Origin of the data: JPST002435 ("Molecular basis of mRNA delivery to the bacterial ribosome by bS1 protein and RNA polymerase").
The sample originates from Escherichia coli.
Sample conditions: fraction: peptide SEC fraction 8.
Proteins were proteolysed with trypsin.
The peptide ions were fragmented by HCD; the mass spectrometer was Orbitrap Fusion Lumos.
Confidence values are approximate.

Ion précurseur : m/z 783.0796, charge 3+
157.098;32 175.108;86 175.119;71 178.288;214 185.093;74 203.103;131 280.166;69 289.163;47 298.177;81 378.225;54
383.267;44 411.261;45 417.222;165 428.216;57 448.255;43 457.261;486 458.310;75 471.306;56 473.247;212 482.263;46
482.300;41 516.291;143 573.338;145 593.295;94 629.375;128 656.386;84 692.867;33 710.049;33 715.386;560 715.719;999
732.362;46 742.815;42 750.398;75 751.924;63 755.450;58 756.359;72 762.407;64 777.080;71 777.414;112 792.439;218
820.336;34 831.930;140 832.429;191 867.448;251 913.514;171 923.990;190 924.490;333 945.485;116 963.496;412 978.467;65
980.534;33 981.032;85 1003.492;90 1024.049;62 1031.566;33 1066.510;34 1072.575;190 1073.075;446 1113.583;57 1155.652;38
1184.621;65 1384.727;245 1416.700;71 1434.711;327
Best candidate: TTPSIIAYTQDGETLVGQPAKR as its M+1 isotope (highly likely, 90%)
Modifications: none | Formula: C102H168N28O35 | Calculated monoisotopic mass: 2345.2227 Da | Order not fixed by the main ion series: T9-D11, G12-L15, G17-Q18, P19-K21
Ion assignments:
157.098;32[?] 175.108;86[a2] 175.119;71[y1] 178.288;214[?] 185.093;74[b2-18] 203.103;131[b2] 280.166;69[?] 289.163;47[?] 298.177;81[?] 378.225;54[?]
383.267;44[?] 411.261;45[?] 417.222;165[?] 428.216;57[?] 448.255;43[?] 457.261;486[?] 458.310;75[?] 471.306;56[y4] 473.247;212[?] 482.263;46[b5-18]
482.300;41[?] 516.291;143[?] 573.338;145[?] 593.295;94[?] 629.375;128[?] 656.386;84[y6] 692.867;33[?] 710.049;33[?] 715.386;560[y20(3+)] 715.719;999[y20(3+)+i]
732.362;46[?] 742.815;42[?] 750.398;75[y14(2+)] 751.924;63[?] 755.450;58[y7] 756.359;72[?] 762.407;64[?] 777.080;71[parent-17(3+)] 777.414;112[parent-17(3+)+i] 792.439;218[?]
820.336;34[?] 831.930;140[y15(2+)] 832.429;191[y15(2+)+i] 867.448;251[y16(2+)] 913.514;171[?] 923.990;190[y17(2+)] 924.490;333[y17(2+)+i] 945.485;116[?] 963.496;412[?] 978.467;65[?]
980.534;33[y18(2+)] 981.032;85[y18(2+)+i] 1003.492;90[?] 1024.049;62[y19(2+)] 1031.566;33[?] 1066.510;34[?] 1072.575;190[y20(2+)] 1073.075;446[y20(2+)+i] 1113.583;57[?] 1155.652;38[y11]
1184.621;65[?] 1384.727;245[?] 1416.700;71[?] 1434.711;327[?]